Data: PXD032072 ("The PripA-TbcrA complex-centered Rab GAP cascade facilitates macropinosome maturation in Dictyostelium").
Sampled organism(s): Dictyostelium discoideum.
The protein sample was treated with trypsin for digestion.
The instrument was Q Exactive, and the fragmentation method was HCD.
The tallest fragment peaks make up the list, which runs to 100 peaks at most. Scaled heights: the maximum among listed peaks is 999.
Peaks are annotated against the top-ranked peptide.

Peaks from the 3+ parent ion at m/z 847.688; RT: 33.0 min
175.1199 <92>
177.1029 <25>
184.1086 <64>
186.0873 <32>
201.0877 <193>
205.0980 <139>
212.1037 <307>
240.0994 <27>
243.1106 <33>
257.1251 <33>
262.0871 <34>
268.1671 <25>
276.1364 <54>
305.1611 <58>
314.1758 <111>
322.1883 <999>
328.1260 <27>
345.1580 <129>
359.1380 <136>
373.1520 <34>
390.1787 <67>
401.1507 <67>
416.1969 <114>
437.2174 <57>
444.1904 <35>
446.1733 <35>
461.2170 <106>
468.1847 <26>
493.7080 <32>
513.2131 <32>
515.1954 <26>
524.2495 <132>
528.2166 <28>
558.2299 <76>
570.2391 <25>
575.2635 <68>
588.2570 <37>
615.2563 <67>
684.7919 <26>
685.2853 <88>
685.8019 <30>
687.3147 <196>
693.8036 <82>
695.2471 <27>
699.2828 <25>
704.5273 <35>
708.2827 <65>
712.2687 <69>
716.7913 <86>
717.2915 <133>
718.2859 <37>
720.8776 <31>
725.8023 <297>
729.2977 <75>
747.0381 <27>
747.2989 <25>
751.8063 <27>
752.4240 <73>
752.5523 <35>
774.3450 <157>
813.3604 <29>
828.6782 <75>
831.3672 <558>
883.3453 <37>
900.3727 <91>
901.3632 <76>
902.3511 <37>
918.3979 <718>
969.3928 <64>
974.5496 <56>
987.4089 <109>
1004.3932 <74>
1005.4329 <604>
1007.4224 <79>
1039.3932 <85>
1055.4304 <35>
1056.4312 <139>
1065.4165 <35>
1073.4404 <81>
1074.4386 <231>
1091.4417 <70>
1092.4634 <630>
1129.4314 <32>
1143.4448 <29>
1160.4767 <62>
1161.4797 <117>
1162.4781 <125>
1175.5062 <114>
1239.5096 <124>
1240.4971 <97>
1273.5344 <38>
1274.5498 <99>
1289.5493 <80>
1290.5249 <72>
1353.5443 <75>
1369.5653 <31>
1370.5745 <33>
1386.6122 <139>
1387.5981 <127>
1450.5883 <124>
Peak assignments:
y1	175.1199
y2	322.1883
y3	437.2174
y4	524.2495
y5	687.3147
y6	774.3450
y7	831.3672
y8	918.3979
y9	1005.4329
y10	1092.4634
y11	1239.5096
y12	1353.5443
y13	1450.5883
y13++	725.8023
b2	205.0980
b3	276.1364
b4	390.1787
b5	461.2170
b6	575.2635
y2-NH3	305.1611
y7-H2O	813.3604
y11-CH4SO	1175.5062
y12-CH4SO	1289.5493
y13-CH4SO++	693.8036
y13-H2O++	716.7913
y13-NH3++	717.2915
y23-NH3++	1160.4767
b4-NH3	373.1520
b5-NH3	444.1904
b6-NH3	558.2299
b7-NH3	615.2563
b8-NH3	729.2977
b12-H2O	1073.4404
b12-NH3	1074.4386
a2	177.1029
int(PN-CO)	184.1086
int(AN)	186.0873
int(PN)	212.1037
int(GAN)	243.1106
int(ANA)	257.1251
int(NM[+15.9949])	262.0871
int(PNM[+15.9949])	359.1380
int(SPNM[+15.9949])	446.1733
Top candidate: FGANANGNGNSSPNM[+15.9949]SSSGSYSDFR
Probability correct: 99%
Modifications: oxidation on M15
Formula: C102H149N33O42S
Monoisotopic mass: 2540.0259 Da
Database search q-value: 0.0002
Observed mass: 2540.042 Da